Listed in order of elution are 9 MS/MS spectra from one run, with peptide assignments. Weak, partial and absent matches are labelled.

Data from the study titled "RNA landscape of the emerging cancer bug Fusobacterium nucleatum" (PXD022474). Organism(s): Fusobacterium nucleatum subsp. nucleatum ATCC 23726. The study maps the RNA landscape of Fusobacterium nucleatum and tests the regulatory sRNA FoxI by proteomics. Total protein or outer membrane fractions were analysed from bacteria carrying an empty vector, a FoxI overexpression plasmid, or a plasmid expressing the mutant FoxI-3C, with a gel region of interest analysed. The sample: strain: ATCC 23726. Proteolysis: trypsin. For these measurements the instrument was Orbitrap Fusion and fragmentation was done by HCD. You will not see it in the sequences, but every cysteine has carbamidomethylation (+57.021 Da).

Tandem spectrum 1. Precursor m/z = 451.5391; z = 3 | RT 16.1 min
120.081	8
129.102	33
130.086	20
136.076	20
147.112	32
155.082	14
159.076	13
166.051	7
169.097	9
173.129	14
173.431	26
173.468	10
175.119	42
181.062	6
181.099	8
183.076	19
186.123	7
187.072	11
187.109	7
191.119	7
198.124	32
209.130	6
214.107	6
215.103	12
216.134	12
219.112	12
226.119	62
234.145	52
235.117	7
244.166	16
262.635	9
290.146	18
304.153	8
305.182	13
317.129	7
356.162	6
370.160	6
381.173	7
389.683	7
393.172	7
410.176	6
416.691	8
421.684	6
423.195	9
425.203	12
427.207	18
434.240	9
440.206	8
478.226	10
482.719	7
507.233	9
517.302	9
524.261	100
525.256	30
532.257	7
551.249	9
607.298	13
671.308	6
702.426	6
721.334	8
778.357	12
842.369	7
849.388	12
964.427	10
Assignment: (+26)-AQVDAGNM(ox)PHDR
Confidence: 90%
Fragment matches:
  175.119 y1
  290.146 y2
  427.207 y3
  214.107 y3(2+)
  524.261 y4
  262.635 y4(2+)
  393.172 y6(2+)
  842.369 y7
  421.684 y7(2+)
  226.119 b2
  440.206 b4
  410.176 y3-NH3
  507.233 y4-NH3
  607.298 y5-CH4SO
  778.357 y7-CH4SO
  389.683 y7-CH4SO(2+)
  964.427 y9-CH4SO
  423.195 b4-NH3
  551.249 b6-NH3
  198.124 a2

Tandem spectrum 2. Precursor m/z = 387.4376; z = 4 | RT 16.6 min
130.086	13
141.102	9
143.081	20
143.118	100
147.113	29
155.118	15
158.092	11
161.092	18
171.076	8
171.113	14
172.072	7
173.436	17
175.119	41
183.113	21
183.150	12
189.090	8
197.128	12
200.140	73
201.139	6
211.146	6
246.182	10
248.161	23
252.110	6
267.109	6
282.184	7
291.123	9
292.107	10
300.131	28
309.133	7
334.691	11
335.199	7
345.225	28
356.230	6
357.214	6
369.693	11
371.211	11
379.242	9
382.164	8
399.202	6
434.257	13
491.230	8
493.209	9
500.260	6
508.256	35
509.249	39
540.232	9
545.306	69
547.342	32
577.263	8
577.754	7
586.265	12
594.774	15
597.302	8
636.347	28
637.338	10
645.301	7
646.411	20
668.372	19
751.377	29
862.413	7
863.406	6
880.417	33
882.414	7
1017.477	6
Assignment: GLSTGNHEDKM(diox)GIR
Confidence: 90%
Fragment matches:
  175.119 y1
  345.225 y3
  508.256 y4
  636.347 y5
  751.377 y6
  880.417 y7
  1017.477 y8
  509.249 y8(2+)
  594.774 y10(2+)
  645.301 y11(2+)
  171.113 b2
  158.092 y1-NH3
  491.230 y4-NH3
  862.413 y7-H2O
  586.265 y10-NH3(2+)
  143.118 a2

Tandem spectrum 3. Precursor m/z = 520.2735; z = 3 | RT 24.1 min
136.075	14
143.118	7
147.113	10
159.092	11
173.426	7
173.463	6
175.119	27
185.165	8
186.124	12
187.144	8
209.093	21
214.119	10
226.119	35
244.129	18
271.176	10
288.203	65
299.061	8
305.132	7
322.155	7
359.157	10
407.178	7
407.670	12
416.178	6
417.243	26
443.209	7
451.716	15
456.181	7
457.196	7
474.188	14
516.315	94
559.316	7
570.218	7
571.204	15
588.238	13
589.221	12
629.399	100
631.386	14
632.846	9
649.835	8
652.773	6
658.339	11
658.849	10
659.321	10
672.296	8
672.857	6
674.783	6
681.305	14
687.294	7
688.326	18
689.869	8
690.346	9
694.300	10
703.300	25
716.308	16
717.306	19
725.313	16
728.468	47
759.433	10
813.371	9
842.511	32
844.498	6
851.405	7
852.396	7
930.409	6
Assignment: DKN(deam)DDKNVIVEIR
Confidence: 90%
Fragment matches:
  175.119 y1
  288.203 y2
  417.243 y3
  516.315 y4
  629.399 y5
  728.468 y6
  842.511 y7
  244.129 b2
  359.157 b3
  474.188 b4
  717.306 b6
  416.178 b7(2+)
  930.409 b8
  271.176 y2-NH3
  649.835 y11-NH3(2+)
  226.119 b2-H2O
  571.204 b5-H2O
  457.196 b8-NH3(2+)
  186.124 int. NV-CO
  214.119 int. NV

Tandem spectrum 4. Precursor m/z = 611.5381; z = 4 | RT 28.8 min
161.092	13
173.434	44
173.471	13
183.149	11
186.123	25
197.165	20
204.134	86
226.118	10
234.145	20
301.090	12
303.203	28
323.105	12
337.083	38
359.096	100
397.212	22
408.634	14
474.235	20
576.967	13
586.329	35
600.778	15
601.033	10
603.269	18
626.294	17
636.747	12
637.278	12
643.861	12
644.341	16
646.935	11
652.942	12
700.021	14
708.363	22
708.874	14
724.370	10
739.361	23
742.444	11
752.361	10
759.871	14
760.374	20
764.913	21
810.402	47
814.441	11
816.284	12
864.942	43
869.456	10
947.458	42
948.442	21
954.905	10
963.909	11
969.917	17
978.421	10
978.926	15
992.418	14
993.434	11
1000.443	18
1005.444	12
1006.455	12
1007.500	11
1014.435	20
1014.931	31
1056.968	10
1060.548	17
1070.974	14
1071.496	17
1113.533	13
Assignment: TSNTCDVVLEDCRIPASALVGK plus a calcium ion in place of two protons (+37.947 Da), site not determined
Confidence: 40%
Runners-up: none of these (confidence 60%)
Fragment matches:
  204.134 y2
  303.203 y3
  742.444 y8
  586.329 y11(2+)
  708.363 y13(2+)
  764.913 y14(2+)
  814.441 y15(2+)
  752.361 y20(3+)
  978.926 b17(2+)
  1014.435 b18(2+)
  1070.974 b19(2+)
  186.123 y2-H2O
  969.917 b17-H2O(2+)
  161.092 a2
  1014.931 b18(2+) M+1

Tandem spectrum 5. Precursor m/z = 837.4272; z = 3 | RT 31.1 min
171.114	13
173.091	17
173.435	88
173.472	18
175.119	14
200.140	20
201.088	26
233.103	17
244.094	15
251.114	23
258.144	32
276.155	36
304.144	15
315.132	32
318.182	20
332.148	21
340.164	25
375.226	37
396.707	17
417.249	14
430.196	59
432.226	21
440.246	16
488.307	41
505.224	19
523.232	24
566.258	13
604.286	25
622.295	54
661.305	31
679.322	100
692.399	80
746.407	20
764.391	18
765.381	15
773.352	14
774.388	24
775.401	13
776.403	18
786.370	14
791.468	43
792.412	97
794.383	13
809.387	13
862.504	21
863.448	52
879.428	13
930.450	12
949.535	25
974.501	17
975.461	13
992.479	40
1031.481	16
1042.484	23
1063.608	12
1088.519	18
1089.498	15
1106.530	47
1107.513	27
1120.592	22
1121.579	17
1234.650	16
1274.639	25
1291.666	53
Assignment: (ac)-AHASNVGIAENIGNGNSAVGFLVEK
Confidence: 90%
Fragment matches:
  276.155 y2
  375.226 y3
  488.307 y4
  692.399 y6
  791.468 y7
  862.504 y8
  949.535 y9
  1120.592 y11
  1234.650 y12
  1291.666 y13
  251.114 b2
  523.232 b5
  622.295 b6
  679.322 b7
  340.164 b7(2+)
  792.412 b8
  396.707 b8(2+)
  863.448 b9
  432.226 b9(2+)
  992.479 b10
  1106.530 b11
  258.144 y2-H2O
  1274.639 y13-NH3
  1121.579 y23-H2O(2+)
  233.103 b2-H2O
  304.144 b3-H2O
  505.224 b5-H2O
  604.286 b6-H2O
  661.305 b7-H2O
  774.388 b8-H2O
  975.461 b10-NH3
  1088.519 b11-H2O
  1089.498 b11-NH3
  171.114 int. GI
  173.091 int. AE-CO
  201.088 int. AE
  244.094 int. EN
  315.132 int. AEN
  318.182 int. GFL
  417.249 int. VGFL

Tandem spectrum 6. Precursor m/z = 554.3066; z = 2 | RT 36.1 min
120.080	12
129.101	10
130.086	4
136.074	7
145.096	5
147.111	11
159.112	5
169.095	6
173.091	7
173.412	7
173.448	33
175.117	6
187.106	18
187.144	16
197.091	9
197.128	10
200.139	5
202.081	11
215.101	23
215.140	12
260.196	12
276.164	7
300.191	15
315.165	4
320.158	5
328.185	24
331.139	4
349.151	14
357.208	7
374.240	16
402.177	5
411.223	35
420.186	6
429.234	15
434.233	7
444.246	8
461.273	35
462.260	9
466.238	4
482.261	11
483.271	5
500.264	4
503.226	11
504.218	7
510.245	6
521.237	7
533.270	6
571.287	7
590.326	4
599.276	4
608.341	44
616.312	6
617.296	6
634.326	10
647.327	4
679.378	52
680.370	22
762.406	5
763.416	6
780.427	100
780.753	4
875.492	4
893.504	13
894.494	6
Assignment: (fo)-SVITAFSNIK
Confidence: 90%
Fragment matches:
  147.111 y1
  260.196 y2
  374.240 y3
  461.273 y4
  608.341 y5
  679.378 y6
  780.427 y7
  893.504 y8
  215.101 b2
  328.185 b3
  429.234 b4
  500.264 b5
  647.327 b6
  129.101 y1-H2O
  130.086 y1-NH3
  357.208 y3-NH3
  444.246 y4-NH3
  590.326 y5-H2O
  762.406 y7-H2O
  875.492 y8-H2O
  197.091 b2-H2O
  411.223 b4-H2O
  482.261 b5-H2O
  187.106 a2
  300.191 a3
  145.096 int. TA-CO
  173.091 int. TA
  187.144 int. IT-CO
  197.128 int. IT-H2O
  202.081 int. SN
  215.140 int. IT
  315.165 int. SNI
  320.158 int. TAF
  331.139 int. FSN-H2O
  349.151 int. FSN
  420.186 int. AFSN
  120.080 immonium F

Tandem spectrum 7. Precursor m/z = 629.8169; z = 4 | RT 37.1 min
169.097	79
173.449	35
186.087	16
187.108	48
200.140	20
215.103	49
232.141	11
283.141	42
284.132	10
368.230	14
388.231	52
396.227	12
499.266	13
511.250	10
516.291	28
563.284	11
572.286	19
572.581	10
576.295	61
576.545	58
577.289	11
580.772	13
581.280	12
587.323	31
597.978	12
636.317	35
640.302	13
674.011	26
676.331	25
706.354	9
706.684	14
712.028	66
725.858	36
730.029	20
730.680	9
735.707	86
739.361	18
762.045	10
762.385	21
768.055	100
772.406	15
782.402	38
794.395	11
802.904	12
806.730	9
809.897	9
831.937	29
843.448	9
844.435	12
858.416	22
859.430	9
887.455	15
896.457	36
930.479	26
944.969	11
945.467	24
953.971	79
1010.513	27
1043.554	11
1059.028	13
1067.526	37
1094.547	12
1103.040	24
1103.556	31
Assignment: unknown

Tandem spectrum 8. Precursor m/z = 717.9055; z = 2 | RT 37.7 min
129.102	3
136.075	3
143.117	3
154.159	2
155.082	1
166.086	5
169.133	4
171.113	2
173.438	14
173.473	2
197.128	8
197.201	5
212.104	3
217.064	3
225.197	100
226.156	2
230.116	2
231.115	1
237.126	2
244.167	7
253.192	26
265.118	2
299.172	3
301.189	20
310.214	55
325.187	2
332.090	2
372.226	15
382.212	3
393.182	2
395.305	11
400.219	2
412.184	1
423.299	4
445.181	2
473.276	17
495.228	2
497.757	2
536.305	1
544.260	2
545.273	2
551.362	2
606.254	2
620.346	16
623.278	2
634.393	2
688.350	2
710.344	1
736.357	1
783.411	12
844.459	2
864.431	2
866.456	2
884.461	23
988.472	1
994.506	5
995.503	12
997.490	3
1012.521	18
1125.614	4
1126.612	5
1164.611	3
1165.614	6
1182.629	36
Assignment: (+26)-LLGLQTYFTAGPK
Confidence: 75%
Runners-up: none of these (confidence 25%)
Fragment matches:
  244.167 y2
  301.189 y3
  372.226 y4
  473.276 y5
  620.346 y6
  783.411 y7
  884.461 y8
  1012.521 y9
  1125.614 y10
  1182.629 y11
  253.192 b2
  310.214 b3
  423.299 b4
  551.362 b5
  129.102 y1-H2O
  226.156 y2-H2O
  866.456 y8-H2O
  994.506 y9-H2O
  995.503 y9-NH3
  497.757 y9-H2O(2+)
  1164.611 y11-H2O
  1165.614 y11-NH3
  634.393 b6-H2O
  225.197 a2
  395.305 a4
  143.117 int. LG-CO
  155.082 int. GP
  171.113 int. LG
  212.104 int. QT-H2O
  230.116 int. QT
  299.172 int. GLQ
  393.182 int. QTY
  136.075 immonium Y
  1126.612 y10 M+1

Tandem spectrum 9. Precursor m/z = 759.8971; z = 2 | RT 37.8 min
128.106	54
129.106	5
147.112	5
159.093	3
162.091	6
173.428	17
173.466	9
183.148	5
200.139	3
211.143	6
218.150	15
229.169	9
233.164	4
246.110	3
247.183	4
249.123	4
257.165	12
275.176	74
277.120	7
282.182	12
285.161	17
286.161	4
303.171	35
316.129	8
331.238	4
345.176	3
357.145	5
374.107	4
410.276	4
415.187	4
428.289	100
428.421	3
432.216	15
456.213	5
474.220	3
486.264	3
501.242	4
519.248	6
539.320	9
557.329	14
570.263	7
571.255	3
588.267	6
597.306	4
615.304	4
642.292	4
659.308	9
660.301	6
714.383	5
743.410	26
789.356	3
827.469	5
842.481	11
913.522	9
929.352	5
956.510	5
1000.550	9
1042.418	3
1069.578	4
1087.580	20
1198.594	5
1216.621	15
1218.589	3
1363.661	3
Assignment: (ac)-LFESSAVWEPLAK
Confidence: 80%
Runners-up: none of these (confidence 20%)
Fragment matches:
  147.112 y1
  218.150 y2
  331.238 y3
  428.289 y4
  557.329 y5
  743.410 y6
  842.481 y7
  913.522 y8
  1000.550 y9
  1087.580 y10
  1216.621 y11
  303.171 b2
  432.216 b3
  519.248 b4
  200.139 y2-H2O
  410.276 y4-H2O
  539.320 y5-H2O
  1069.578 y10-H2O
  285.161 b2-H2O
  501.242 b4-H2O
  588.267 b5-H2O
  659.308 b6-H2O
  128.106 a1
  275.176 a2
  183.148 int. PL-CO
  211.143 int. PL
  246.110 int. SSA
  249.123 int. FE-CO
  277.120 int. FE
  282.182 int. PLA
  316.129 int. WE
  345.176 int. SSAV
  159.093 immonium W